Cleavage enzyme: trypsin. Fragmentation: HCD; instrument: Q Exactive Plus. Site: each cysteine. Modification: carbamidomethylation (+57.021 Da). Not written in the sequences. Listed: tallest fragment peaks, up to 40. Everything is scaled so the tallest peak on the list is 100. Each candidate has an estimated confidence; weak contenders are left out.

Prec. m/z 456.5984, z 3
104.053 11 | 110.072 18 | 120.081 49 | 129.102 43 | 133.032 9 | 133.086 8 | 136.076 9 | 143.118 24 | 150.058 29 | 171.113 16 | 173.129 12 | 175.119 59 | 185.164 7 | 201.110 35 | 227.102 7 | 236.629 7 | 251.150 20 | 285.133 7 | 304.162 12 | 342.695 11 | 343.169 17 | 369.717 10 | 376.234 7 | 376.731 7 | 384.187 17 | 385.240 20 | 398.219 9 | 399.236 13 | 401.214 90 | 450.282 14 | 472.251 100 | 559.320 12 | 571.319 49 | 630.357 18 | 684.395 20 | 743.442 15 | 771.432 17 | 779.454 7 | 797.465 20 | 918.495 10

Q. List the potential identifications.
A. {"AKLHFSLVAPER": 0.98}

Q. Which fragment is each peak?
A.
immonium H	110.072
immonium F	120.081
internal VA-CO	143.118
internal VA	171.113
y1	175.119
y3^2+	201.110
internal PE	227.102
y4^2+	236.629
internal LH	251.150
internal HF	285.133
y2	304.162
b6^2+	342.695
y3-NH3	384.187
internal LHF	398.219
b7^2+	399.236
y3	401.214
b4	450.282
y4	472.251
y5	571.319
precursor^2+	684.395
y7	771.432
b7-H2O	779.454
b7	797.465
y8	918.495

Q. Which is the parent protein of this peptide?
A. ATP synthase epsilon chain (atpC, Q9A2W1), residues 2 to 13.

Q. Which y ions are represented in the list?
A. y1, y2, y3, y4, y5, y7 and y8.